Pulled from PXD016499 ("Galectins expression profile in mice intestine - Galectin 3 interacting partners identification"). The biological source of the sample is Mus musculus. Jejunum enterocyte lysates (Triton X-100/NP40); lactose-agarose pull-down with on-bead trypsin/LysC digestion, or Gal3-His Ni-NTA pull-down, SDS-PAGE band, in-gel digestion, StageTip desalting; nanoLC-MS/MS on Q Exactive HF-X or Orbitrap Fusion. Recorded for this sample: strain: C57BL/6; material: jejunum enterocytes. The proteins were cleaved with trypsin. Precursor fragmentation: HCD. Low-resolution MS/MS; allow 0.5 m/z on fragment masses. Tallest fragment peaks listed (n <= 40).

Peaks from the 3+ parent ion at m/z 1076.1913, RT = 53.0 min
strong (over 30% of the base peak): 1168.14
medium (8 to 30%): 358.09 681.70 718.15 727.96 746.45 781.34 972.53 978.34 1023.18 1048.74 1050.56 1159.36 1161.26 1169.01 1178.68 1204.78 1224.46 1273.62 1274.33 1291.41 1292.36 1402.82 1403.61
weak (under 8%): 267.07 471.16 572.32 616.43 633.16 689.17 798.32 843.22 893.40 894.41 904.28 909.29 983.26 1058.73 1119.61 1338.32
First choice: FFQEEVIPHHTEWEKAGEVSREVWEK
Confidence: probable
Elemental formula: C148H212N38O44
Cleavages seen: 9 of 25
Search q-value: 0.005
Species: Mus musculus
Measured neutral mass: 3225.552 Da
Order not fixed by the main ion series: T11-K26
Peaks accounted for:
ion	m/z
y24+++	978.34
y23++	1402.82
y20++	1224.46
y17++	1050.56
y21++	1273.62
y18+++	746.45
y22++	1338.32
b7	893.40
a2	267.07
b10++	633.16